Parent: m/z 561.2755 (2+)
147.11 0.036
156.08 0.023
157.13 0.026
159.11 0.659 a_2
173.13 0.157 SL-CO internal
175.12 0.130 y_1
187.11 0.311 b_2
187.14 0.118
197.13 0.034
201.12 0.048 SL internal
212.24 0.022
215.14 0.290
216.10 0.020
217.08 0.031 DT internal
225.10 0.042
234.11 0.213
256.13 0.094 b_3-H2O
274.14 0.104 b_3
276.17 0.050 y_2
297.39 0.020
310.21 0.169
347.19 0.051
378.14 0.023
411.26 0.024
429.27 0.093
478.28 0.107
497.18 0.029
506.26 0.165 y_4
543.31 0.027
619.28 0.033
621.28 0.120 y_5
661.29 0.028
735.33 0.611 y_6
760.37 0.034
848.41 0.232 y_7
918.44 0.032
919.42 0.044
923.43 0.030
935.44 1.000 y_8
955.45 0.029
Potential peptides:
1) SVSLNDTETR [0.99]
Chemical formula: C44H76N14O20
Error: +0.4 ppm
Cleavages seen: 7 of 9
Taxon: Homo sapiens
Neutral mass: 1120.536 Da
Residues whose order the peaks leave open: S1-V2, T7-E8

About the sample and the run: Organism: Homo sapiens. Sample conditions: strain: HCT116; material: cells; treatment: doxorubicin and biotin; dose: doxorubicin 1 µM; biotin 50 µM; time: 24 h; medium: McCoy's 5A with dialyzed FBS; extract: streptavidin enrichment of biotinylated proteins. Proteolysis: trypsin. The peptides were measured on Q Exactive. Processing: isotope clusters collapsed and converted to charge 1; other peaks left as measured.